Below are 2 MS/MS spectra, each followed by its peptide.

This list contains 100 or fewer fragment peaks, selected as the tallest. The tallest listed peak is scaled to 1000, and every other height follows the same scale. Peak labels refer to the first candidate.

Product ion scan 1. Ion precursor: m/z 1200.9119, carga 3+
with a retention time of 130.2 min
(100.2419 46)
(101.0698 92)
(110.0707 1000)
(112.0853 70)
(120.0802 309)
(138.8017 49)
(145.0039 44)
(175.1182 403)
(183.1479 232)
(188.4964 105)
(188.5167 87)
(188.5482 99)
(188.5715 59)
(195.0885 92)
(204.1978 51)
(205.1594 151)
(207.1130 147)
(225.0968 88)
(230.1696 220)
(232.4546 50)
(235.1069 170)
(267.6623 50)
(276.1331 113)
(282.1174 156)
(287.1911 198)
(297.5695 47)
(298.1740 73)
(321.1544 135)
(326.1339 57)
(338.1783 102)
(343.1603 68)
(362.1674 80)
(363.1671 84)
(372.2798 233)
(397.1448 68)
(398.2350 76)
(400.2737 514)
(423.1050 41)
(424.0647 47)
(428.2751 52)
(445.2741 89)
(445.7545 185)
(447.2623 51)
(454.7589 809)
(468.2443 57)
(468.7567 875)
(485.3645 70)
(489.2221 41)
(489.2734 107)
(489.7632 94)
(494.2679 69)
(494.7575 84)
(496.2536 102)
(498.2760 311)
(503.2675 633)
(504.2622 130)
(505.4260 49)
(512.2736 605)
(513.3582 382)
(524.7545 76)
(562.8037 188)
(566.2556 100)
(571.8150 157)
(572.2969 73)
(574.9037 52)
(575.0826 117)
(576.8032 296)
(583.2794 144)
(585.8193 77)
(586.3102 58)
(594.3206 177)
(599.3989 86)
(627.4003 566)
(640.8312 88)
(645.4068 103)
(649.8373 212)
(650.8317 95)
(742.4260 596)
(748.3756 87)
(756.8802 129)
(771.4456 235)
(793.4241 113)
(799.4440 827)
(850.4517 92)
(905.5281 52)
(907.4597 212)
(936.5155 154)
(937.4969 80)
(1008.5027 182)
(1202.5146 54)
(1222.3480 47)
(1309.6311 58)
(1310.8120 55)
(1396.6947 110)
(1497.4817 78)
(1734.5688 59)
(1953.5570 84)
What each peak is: imm. H at 110.0707; b7++ at 468.7567; b6 at 799.4440; b8-H2O++ at 503.2675; b8++ at 512.2736; b5 at 742.4260; b4 at 627.4003; b2 at 400.2737; y1 at 175.1182; b3 at 513.3582; imm. F at 120.0802; b9-H2O++ at 576.8032; a6 at 771.4456; a2 at 372.2798; tag ion at 230.1696; b10++ at 649.8373; y9 at 907.4597; b1 at 287.1911; y10 at 1008.5027; internal SF at 235.1069; internal GHS at 282.1174; b7 at 936.5155; internal SF-CO at 207.1130; y5 at 583.2794; y2-NH3 at 321.1544; b12++ at 756.8802; y7 at 793.4241; internal FQ at 276.1331; y14 at 1396.6947; y4 at 496.2536; y2 at 338.1783; y5-NH3 at 566.2556; imm. Q at 101.0698; internal GH at 195.0885; y8 at 850.4517; internal HS at 225.0968; b10-H2O++ at 640.8312; b12-NH3++ at 748.3756; a4 at 599.3989; internal SFQ at 363.1671; internal VDF at 362.1674; b9++ at 585.8193; internal PIS at 298.1740; a3 at 485.3645; imm. R-NH3 at 112.0853; internal LNN(deam) at 343.1603; internal N(deam)GHS at 397.1448
Best match: (tmt)-GILNN(deam)GHSFQVDFVDDTDSSTLTGGPISGTYR (99%)
Precursor mass error: -2.2 ppm; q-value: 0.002; Protein: Carbonic anhydrase (cahz, A0A671VMP8)

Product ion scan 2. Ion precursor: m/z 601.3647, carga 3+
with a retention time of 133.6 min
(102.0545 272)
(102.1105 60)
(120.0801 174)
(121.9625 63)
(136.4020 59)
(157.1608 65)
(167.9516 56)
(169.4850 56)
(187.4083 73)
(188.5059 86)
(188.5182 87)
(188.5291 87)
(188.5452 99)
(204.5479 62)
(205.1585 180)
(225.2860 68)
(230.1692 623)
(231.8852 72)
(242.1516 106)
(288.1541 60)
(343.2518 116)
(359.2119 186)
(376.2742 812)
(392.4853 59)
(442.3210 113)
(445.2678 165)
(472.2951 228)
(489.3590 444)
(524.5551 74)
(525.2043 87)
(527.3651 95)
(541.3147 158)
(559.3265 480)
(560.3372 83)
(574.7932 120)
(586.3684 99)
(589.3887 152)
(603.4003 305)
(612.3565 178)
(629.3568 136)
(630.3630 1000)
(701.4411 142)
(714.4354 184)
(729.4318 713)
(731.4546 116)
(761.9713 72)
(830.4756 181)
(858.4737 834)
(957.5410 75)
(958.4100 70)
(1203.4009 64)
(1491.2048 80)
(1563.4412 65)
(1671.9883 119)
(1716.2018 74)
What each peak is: b4 at 630.3630; b6 at 858.4737; y1 at 376.2742; b5 at 729.4318; tag ion at 230.1692; b3 at 559.3265; y2 at 489.3590; y3 at 603.4003; imm. E at 102.0545; b2 at 472.2951; b1 at 359.2119; y4-NH3 at 714.4354; a6 at 830.4756; b4-H2O at 612.3565; b3-H2O at 541.3147; a5 at 701.4411; y4 at 731.4546; internal LQ at 242.1516; y8++ at 586.3684; b3 M+1 at 560.3372; b7 at 957.5410
Best match: (tmt)-ELSAVEVLQNLK(tmt) via the M+1 peak (99%)
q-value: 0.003; Protein: Acidic leucine-rich nuclear phosphoprotein 32 family member (LOC115581770, A0A671V0R0)

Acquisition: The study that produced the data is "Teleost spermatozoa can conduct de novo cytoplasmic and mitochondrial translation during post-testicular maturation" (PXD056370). The sample was prepared from Sparus aurata. Protease for the digest: trypsin. Fragmentation used: HCD.